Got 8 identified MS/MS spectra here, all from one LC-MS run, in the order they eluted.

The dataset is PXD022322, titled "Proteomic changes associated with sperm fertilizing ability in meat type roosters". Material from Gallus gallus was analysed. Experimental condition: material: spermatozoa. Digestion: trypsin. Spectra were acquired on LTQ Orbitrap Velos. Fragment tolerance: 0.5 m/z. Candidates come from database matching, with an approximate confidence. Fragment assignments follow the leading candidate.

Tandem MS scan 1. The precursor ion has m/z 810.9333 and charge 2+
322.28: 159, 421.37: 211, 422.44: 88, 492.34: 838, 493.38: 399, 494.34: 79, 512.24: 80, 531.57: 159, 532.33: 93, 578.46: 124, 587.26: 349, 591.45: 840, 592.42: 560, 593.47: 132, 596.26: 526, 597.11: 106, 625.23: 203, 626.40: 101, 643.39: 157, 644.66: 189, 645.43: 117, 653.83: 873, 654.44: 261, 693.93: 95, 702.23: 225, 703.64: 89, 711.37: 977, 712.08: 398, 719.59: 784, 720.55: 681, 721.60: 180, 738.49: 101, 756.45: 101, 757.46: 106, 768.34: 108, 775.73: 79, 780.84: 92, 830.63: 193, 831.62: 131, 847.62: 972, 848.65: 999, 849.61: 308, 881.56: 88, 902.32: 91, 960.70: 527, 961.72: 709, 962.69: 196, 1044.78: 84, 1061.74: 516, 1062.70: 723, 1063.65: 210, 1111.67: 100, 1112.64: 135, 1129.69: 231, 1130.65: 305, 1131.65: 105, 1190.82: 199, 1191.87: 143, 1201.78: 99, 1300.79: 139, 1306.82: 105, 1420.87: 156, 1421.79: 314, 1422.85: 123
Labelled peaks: y2 +FR at 322.28; y3 +V at 421.37; y4 +A at 492.34; y5 +V at 591.45; y6 +K at 719.59; y7 +Q at 847.62; y8 +L at 960.70; y9 +T at 1061.74; y9(2+) at 531.57; y10 +E at 1190.82; y10(2+) at 596.26; y11(2+) +D at 653.83; y12 +D at 1420.87; y12(2+) at 711.37; b10 at 1129.69; y7-NH3 at 830.63; b6-H2O at 643.39; b7-H2O at 756.45; b10-H2O at 1111.67; b10-NH3 at 1112.64; y7-NH3 iso1 at 831.62; y10 iso1 at 1191.87
Leading candidate: SIDDETLQKVAVFR (99%)
Molecular formula: C71H117N19O24
Error: +0.1 ppm
Cleavages seen: 11 of 13
Neutral mass: 1619.852 Da

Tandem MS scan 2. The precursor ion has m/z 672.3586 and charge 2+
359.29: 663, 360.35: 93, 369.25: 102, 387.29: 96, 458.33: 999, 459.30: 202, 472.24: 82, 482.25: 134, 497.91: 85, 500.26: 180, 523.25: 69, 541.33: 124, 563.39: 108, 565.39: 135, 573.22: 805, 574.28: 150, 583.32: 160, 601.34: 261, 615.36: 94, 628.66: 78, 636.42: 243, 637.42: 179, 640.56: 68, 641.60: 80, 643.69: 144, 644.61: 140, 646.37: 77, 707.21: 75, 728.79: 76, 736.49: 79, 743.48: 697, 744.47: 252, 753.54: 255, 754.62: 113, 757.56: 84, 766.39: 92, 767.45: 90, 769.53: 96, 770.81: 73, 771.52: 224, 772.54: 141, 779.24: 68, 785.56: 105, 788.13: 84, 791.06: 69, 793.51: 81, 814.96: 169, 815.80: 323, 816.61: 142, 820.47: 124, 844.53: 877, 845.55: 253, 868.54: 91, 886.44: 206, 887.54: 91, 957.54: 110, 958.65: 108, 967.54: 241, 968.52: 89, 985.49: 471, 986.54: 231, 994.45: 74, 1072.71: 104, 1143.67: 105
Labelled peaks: y3 +PSR at 359.29; y4 +V at 458.33; y5 +D at 573.22; y7 +AV at 743.48; y8 +T at 844.53; y9 +L at 957.54; y10 +D at 1072.71; y11 +A at 1143.67; b4 at 387.29; b5 +L at 500.26; b6 +T at 601.34; b8 +AV at 771.52; b9 +D at 886.44; b10 +V at 985.49; b4-H2O at 369.25; b5-H2O at 482.25; b6-H2O at 583.32; b8-H2O at 753.54; b9-H2O at 868.54; b10-H2O at 967.54; a5 at 472.24; y3 iso1 at 360.35; y4 iso1 at 459.30; y5 iso1 at 574.28; y7 iso1 at 744.47; b8-H2O iso1 at 754.62; b8 iso1 at 772.54; y8 iso1 at 845.55; b9 iso1 at 887.54; b10-H2O iso1 at 968.52; b10 iso1 at 986.54
Leading candidate: SLADLTAVDVPSR (99%)
Molecular formula: C57H98N16O21
Error: -4.9 ppm
Cleavages seen: 8 of 12
From protein: NADH dehydrogenase [ubiquinone] iron-sulfur protein 3, mitochondrial (NDUFS3, A0A8V1A222)
Neutral mass: 1342.703 Da

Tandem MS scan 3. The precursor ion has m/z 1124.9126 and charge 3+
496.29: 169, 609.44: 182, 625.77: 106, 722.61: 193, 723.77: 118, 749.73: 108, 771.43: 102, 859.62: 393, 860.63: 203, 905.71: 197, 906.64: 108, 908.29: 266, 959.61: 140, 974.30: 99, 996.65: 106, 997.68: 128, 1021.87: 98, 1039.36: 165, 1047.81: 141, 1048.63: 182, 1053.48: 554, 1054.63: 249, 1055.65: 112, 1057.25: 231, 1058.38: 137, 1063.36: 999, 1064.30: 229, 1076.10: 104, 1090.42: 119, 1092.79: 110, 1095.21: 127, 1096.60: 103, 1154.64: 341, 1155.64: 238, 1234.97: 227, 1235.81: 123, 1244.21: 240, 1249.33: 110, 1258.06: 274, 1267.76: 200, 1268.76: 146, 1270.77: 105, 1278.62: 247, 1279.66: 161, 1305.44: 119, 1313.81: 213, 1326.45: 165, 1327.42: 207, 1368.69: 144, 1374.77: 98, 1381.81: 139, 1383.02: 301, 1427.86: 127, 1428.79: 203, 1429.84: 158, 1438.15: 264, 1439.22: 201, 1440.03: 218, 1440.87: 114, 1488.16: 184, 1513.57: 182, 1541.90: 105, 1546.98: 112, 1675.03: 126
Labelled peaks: y4 at 496.29; y5 +I at 609.44; y6 +L at 722.61; y7 +H at 859.62; y8 +H at 996.65; y9 +G at 1053.48; y10 +T at 1154.64; y11 +L at 1267.76; y12 +C(cam) at 1427.86; y22(2+) at 1234.97; y25(2+) +LHR at 1438.15; y28(3+) +NVV at 1063.36; b11 at 1278.62; b15 at 1675.03; b23(2+) at 1258.06; b24(2+) +H at 1326.45; b25(2+) +L at 1383.02; b8 or y16-H2O(2+) at 905.71; b13-H2O or y25-H2O(2+) at 1428.79; y6 iso1 at 723.77; y7 iso1 at 860.63; y9 iso1 at 1054.63; y10 iso1 at 1155.64; y11 iso1 at 1268.76; b11 iso1 at 1279.66
Leading candidate: ADNVVLHRPFEPAVEGTLC(cam)LTGHHLIFSSR (99%)
Molecular formula: C150H234N44O43S
Error: -1.1 ppm
Cleavages seen: 14 of 29
Neutral mass: 3371.716 Da

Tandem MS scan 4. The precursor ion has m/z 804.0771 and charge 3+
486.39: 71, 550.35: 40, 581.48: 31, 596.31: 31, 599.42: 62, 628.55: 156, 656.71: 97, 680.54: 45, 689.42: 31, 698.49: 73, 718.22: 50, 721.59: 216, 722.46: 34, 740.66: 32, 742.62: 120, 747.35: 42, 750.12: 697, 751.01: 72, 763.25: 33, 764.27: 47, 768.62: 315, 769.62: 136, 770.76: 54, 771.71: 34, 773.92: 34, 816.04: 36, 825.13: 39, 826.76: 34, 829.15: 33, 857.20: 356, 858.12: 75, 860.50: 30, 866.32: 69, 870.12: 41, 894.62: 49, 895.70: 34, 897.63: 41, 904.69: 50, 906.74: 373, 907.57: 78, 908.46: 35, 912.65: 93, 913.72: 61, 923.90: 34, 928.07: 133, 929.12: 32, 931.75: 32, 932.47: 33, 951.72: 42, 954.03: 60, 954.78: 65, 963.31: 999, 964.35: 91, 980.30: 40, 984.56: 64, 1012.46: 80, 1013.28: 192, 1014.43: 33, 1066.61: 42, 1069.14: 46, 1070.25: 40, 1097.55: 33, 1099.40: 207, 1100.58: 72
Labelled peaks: y10 at 1099.40; y11(2+) +R at 628.55; y12(2+) +W at 721.59; y13(2+) +G at 750.12; y15(2+) +LT at 857.20; y16(2+) +V at 906.74; y17(2+) +I at 963.31; y18(2+) +V at 1012.46; b5 at 486.39; b6 +I at 599.42; b7 +V at 698.49; b9 +LT at 912.65; b12(2+) +GWR at 656.71; b9 iso1 at 913.72; y10 iso1 at 1100.58
Leading candidate: TGDLVIVLTGWRPGSGYTNTM(ox)R (90%)
Molecular formula: C105H168N30O33S
Error: -0.7 ppm
Cleavages seen: 8 of 21
Neutral mass: 2409.209 Da

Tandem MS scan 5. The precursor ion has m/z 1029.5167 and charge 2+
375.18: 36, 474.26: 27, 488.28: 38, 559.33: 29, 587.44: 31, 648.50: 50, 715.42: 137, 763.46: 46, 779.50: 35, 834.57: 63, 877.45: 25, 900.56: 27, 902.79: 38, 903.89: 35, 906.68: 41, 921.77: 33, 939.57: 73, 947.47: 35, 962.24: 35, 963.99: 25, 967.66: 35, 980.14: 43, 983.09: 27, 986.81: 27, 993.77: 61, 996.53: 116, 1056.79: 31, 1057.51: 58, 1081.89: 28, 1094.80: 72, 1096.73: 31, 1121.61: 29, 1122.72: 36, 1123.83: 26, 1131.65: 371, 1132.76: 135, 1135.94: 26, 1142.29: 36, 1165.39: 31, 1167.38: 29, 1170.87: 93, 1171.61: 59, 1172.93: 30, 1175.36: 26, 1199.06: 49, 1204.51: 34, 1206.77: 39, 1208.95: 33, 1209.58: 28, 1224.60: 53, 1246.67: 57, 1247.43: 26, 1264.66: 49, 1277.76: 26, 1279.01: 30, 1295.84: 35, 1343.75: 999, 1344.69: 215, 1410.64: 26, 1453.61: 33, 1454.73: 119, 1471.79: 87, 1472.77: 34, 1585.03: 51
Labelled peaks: y5 at 648.50; y6 +D at 763.46; y7 +A at 834.57; y8 +L at 947.47; y10 +PS at 1131.65; y11 +D at 1246.67; y12 +P at 1343.75; y13 +Q at 1471.79; y14 +I at 1585.03; y17(2+) +C(cam)VD at 980.14; b4 at 474.26; b5 +I at 587.44; b6 +Q at 715.42; b11 at 1224.60; b13 +AD at 1410.64; y13-NH3 at 1454.73; b11-H2O at 1206.77; b12-H2O at 1277.76; a5 at 559.33; a9 at 996.53; y10 iso1 at 1132.76; y12 iso1 at 1344.69; y13 iso1 at 1472.77
Leading candidate: VC(cam)VDIQPDPSLADNFVLR (99%)
Molecular formula: C90H144N24O29S
Error: -3.1 ppm
Cleavages seen: 10 of 17
From protein: Dynein axonemal intermediate chain 2 (DNAI2, F1NQ70)
Neutral mass: 2057.019 Da

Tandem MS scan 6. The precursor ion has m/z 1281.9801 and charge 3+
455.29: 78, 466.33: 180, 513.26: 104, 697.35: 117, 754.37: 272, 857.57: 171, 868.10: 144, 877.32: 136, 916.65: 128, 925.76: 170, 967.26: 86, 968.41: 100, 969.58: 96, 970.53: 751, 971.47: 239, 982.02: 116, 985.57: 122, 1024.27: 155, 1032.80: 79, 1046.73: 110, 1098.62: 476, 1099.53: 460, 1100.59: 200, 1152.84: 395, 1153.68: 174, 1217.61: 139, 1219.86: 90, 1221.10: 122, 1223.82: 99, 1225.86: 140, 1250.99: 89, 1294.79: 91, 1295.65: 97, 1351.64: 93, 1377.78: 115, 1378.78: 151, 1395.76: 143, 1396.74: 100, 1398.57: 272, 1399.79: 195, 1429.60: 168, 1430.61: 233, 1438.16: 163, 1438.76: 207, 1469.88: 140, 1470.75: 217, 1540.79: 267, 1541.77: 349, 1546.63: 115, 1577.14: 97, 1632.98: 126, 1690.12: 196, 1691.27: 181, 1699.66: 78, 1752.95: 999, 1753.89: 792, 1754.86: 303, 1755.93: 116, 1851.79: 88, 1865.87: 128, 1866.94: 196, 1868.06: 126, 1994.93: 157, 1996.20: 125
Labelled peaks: y3 +YQR at 466.33; y6 +YLD at 857.57; y7 +Q at 985.57; y10 +LWN at 1398.57; y11 +A at 1469.88; y12 +A at 1540.79; y14 +PD at 1752.95; y15 +L at 1865.87; y16 +E at 1994.93; y24(2+) at 1438.16; b4 at 513.26; b6 +LQ at 754.37; b8 +TD at 970.53; b9 +K at 1098.62; b11 +PV at 1294.79; b12 +T at 1395.76; b15(2+) +PLE at 868.10; b16(2+) +D at 925.76; b20(2+) at 1152.84; b22(2+) +AA at 1223.82; b25(2+) +LWN at 1430.61; b29(2+) at 1690.12; y7-NH3 at 968.41; b12-H2O at 1377.78; b12-NH3 at 1378.78; b16-H2O(2+) at 916.65; b18(2+) or y17-H2O(2+) at 1046.73; b8 iso1 at 971.47; b12 iso1 at 1396.74; y14 iso1 at 1753.89
Leading candidate: LRNELQTDKPVTPLEDELPDAALWNQYLDYQR (99%)
Molecular formula: C171H263N45O56
Error: +1.8 ppm
Cleavages seen: 16 of 31
From protein: Sugar phosphate phosphatase (CCDC170, A0A8V0XT60)
Neutral mass: 3842.918 Da

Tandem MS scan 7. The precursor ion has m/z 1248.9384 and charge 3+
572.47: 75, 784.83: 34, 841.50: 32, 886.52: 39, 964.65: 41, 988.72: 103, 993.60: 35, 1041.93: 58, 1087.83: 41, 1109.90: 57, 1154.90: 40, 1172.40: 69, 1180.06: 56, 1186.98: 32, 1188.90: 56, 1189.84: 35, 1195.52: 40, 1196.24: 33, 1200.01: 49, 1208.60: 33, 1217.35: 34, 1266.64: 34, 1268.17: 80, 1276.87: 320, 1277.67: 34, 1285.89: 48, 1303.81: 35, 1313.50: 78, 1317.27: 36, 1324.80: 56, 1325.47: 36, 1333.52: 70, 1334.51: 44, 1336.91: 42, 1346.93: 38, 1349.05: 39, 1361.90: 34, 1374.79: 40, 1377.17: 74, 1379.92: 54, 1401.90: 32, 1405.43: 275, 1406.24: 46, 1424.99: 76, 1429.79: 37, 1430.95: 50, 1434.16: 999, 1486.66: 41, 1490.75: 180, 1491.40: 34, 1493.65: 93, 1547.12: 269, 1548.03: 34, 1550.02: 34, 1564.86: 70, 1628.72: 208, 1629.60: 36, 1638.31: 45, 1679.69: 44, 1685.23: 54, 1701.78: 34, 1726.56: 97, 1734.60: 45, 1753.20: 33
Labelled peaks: y6 at 572.47; y9 +GPD at 841.50; y10 +F at 988.72; y11 +V at 1087.83; y12 +T at 1188.90; y20(2+) at 1041.93; y24(2+) at 1276.87; y25(2+) +I at 1333.52; y27(2+) +GS at 1405.43; y28(2+) +G at 1434.16; y30(2+) +LI at 1547.12; y31(2+) +Y at 1628.72; y32(2+) +I at 1685.23; b9 at 993.60; y12 iso1 at 1189.84
Leading candidate: EC(cam)SIYLIGGSIPEEDGGKLYNTC(cam)TVFGPDGAILAK (99%)
Molecular formula: C165H258N40O55S2
Error: -3.4 ppm
Cleavages seen: 14 of 34
From protein: omega-amidase (NIT2, A0A8V0XVD3)
Neutral mass: 3743.793 Da

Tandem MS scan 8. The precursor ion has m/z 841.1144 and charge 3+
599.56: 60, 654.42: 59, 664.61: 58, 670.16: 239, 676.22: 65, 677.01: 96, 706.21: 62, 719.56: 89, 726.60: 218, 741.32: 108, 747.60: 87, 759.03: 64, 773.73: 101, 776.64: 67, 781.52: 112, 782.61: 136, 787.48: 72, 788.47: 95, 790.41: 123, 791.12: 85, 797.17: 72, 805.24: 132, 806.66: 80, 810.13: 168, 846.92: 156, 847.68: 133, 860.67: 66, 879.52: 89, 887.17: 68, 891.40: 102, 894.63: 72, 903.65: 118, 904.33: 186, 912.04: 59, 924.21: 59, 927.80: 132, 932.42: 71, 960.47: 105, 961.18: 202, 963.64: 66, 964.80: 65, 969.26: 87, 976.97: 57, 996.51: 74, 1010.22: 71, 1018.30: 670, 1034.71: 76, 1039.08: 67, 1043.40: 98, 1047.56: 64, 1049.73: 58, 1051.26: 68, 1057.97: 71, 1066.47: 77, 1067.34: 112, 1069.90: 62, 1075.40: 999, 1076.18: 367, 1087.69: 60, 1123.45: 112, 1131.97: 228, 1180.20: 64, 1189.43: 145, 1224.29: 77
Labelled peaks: y6 at 719.56; y12(2+) at 670.16; y13(2+) +I at 726.60; y14(2+) +Q at 790.41; y15(2+) +L at 846.92; y16(2+) +L at 903.65; y17(2+) +N at 960.47; y18(2+) +D at 1018.30; y19(2+) +N at 1075.40; y20(2+) +I at 1131.97; y21(2+) +D at 1189.43
Leading candidate: SGDINDNLLQIGSTNLFKFPLSK (99%)
Molecular formula: C113H181N29O36
Error: -0.4 ppm
Cleavages seen: 11 of 22
From protein: Dynein axonemal heavy chain 10 (DNAH10, A0A8V1A6M2)
Neutral mass: 2520.321 Da